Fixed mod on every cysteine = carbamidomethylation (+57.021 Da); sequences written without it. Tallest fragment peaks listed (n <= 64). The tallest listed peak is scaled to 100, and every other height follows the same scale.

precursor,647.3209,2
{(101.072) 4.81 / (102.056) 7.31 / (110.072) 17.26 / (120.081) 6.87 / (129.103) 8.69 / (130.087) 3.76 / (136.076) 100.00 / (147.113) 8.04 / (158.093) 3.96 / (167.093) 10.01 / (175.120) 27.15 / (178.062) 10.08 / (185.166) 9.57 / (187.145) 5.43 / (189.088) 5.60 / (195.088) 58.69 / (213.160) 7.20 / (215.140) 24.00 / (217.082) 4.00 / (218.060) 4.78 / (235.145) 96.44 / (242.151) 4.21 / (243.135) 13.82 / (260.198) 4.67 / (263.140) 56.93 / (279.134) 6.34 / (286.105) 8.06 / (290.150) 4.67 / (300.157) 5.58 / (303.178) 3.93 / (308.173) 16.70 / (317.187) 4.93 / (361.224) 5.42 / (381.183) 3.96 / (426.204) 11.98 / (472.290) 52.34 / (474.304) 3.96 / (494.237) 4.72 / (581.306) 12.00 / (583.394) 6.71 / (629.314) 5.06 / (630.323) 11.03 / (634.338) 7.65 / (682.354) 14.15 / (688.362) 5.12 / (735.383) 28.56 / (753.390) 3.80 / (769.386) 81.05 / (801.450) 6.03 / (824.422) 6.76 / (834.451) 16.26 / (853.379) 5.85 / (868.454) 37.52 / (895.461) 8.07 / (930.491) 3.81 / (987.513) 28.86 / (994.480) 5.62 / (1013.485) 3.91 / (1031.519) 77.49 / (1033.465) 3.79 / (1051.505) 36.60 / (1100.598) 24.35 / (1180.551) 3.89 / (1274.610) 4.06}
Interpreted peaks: y9+ (1051.51) | y6+ (735.38) | y1+ (175.12) | a2+ (215.14) | y7+ (834.45) | b2+ (243.14) | y5+ (634.34) | imm. E (102.06) | y8+ (994.48) | b3+ (300.16) | y3+ (361.22) | y1-NH3+ (158.09) | y4+ (474.30) | y10+ (1180.55)
Best match: LEGCVTCLSVR
Assignment confidence: confident, 99%
Alternative assignments: none
Molecular formula: C52H92N16O18S2
Theoretical neutral mass: 1292.6217 Da
Mass error: +4.3 ppm
Explained intensity: 18%
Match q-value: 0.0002
Protein: N(G),N(G)-dimethylarginine dimethylaminohydrolase (SRIMR7_32700, A0ABY3ZEQ8)
Location: 242-252
Precursor neutral mass: 1292.627 Da
Order not shown by the fragments: S9-V10

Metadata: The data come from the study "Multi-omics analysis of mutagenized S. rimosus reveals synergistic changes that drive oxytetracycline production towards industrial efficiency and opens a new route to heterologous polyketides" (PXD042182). Organism of origin: Streptomyces rimosus subsp. rimosus. Experimental condition: material: cells. Digested with trypsin. Spectra from Q Exactive HF. The peak lists were processed by MaxQuant, which moves fragments of known charge to their 1+ m/z.